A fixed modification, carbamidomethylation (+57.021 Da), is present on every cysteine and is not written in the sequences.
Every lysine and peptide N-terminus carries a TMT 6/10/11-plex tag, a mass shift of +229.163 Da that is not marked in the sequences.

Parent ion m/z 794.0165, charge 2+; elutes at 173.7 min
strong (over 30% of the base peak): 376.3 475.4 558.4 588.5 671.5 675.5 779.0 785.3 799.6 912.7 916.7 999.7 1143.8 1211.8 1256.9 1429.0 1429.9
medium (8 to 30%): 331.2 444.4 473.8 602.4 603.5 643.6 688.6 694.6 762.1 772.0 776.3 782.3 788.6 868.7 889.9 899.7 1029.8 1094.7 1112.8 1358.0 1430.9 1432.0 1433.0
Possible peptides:
* TINLQISLVK 0.99
Intensity explained: 71%; Bonds covered: 9 of 9; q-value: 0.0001; Protein match: Unhealthy ribosome biogenesis protein 2 homolog (URB2, Q14146); Protein positions: 92-101
Fragment annotation: 331.2 [b1] | 376.3 [y1] | 444.4 [b2] | 475.4 [y2] | 558.4 [b3] | 588.5 [y3] | 643.6 [a4] | 671.5 [b4] | 675.5 [y4] | 785.3 [precursor-H2O^2] | 788.6 [y5] | 799.6 [b5] | 899.7 [y6-NH3] | 912.7 [b6] | 916.7 [y6] | 999.7 [b7] | 1029.8 [y7] | 1094.7 [b8-H2O] | 1112.8 [b8] | 1143.8 [y8] | 1211.8 [b9] | 1256.9 [y9]

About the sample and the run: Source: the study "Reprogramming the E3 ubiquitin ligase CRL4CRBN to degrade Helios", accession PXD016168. The sample under study is from Homo sapiens. Peptides were generated by digestion with trypsin. Instrument used: Orbitrap Fusion Lumos. Fragmentation used: CID. Fragments were measured at unit resolution, so match them within 0.5 m/z.